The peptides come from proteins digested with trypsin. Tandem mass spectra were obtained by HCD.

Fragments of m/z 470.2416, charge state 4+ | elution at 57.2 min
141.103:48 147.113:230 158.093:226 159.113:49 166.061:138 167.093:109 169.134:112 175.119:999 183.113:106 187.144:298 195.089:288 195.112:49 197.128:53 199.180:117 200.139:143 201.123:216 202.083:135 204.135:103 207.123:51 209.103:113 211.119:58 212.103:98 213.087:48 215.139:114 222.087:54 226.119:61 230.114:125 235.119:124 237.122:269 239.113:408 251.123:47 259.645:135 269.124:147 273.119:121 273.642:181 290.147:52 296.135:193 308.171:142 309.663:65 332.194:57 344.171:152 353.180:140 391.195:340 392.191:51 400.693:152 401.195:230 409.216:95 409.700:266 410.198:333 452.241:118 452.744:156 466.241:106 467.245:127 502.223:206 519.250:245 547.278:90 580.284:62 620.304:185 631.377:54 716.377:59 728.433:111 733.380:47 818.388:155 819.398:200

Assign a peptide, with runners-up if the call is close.
#1 THGIHASNIVDLTQTDR (prob. 0.99)

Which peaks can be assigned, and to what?
175.119: y(1); 290.147: y(2); 391.195: y(3); 519.250: y(4); 620.304: y(5); 733.380: y(6); 547.278: y(15)^3; 239.113: b(2); 296.135: b(3); 409.216: b(4); 273.642: b(5)^2; 818.388: b(8); 409.700: b(8)^2; 466.241: b(9)^2; 158.093: y(1)-NH3; 273.119: y(2)-NH3; 502.223: y(4)-NH3; 251.123: y(4)-H2O^2; 400.693: b(8)-H2O^2; 211.119: a(2); 167.093: HG-CO internal; 187.144: LT-CO internal; 195.089: HG internal; 197.128: LT-H2O internal; 202.083: SN internal; 209.103: HA internal; 212.103: TQ-H2O internal; 215.139: LT internal; 230.114: TQ internal; 308.171: HGI internal

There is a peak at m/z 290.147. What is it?
The ion observed at m/z 290.147 is y(2). It represents the last 2 residues (DR), charge 1+.